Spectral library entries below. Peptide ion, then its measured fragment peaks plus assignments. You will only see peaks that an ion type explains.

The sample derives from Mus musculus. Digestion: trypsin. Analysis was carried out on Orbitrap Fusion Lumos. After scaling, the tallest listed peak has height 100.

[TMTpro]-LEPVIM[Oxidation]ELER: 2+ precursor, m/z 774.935
```
> mz: 175.119, int: 72 y1
> mz: 305.214, int: 38 whole tag
> mz: 390.303, int: 23 a1
> mz: 417.245, int: 23 y3
> mz: 418.298, int: 76 b1
> mz: 519.346, int: 15 a2
> mz: 528.278, int: 15 y4-H2O
> mz: 546.288, int: 14 y4
> mz: 547.341, int: 71 b2
> mz: 828.550, int: 28 a5
> mz: 856.545, int: 18 b5
> mz: 938.530, int: 100 y8-CH4SO
> mz: 1067.573, int: 23 y9-CH4SO
> mz: 1310.745, int: 32 b9-CH4SO
```
Probability correct: 0.99

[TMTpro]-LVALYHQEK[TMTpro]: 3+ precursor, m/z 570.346
```
> mz: 110.071, int: 100 H immonium
> mz: 111.073, int: 6 H immonium isotope
> mz: 136.075, int: 27 Y immonium
> mz: 266.124, int: 5 int HQ
> mz: 301.129, int: 5 int YH
> mz: 305.214, int: 14 whole tag
> mz: 345.708, int: 4 y3-H2O++
> mz: 390.303, int: 6 a1
> mz: 418.298, int: 21 b1
> mz: 451.320, int: 35 y1
> mz: 517.367, int: 17 b2
> mz: 580.362, int: 27 y2
> mz: 588.404, int: 41 b3
> mz: 673.493, int: 6 a4
> mz: 691.391, int: 10 y3-NH3
> mz: 701.489, int: 41 b4
> mz: 708.421, int: 23 y3
> mz: 845.480, int: 21 y4
> mz: 864.550, int: 19 b5
> mz: 1008.548, int: 4 y5
```
Probability correct: 0.99